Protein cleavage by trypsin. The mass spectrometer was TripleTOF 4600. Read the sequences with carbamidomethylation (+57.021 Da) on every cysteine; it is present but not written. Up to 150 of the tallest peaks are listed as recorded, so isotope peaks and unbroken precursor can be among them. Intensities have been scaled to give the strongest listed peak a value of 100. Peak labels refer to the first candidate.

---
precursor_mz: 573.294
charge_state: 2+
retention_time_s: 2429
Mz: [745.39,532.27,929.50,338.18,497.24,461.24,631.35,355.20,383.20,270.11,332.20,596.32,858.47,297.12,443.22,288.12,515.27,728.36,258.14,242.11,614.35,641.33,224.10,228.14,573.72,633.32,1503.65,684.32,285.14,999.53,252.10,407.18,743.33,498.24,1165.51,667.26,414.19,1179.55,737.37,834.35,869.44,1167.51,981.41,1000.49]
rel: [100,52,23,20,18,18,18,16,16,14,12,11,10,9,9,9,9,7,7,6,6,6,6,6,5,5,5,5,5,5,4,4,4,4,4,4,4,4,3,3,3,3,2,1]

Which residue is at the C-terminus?
Lysine, written K.

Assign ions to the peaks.
228.14: internal IN
270.11: b3-H2O
288.12: b3
332.20: y3
383.20: b4-H2O
443.22: y4-H2O
461.24: y4
497.24: b5-H2O
498.24: b5-H2O isotope
532.27: y5
631.35: y6
728.36: y7-NH3
745.39: y7
858.47: y8
929.50: y9
999.53: y10-NH3

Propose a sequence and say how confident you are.
#1 ESAINVAEGQK [high, 99%]

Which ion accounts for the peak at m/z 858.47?
For m/z 858.47, the assignment is y8: the last 8 residues (INVAEGQK), charge 1+.

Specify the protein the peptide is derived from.
Stomatin-like protein 2, mitochondrial (XELAEV_18008550mg, A0A974E2V6), residues 216 to 226 (not unique: other genes encoding it, 3).

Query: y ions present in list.
y3, y4, y5, y6, y7, y8 and y9.

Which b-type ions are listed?
b3.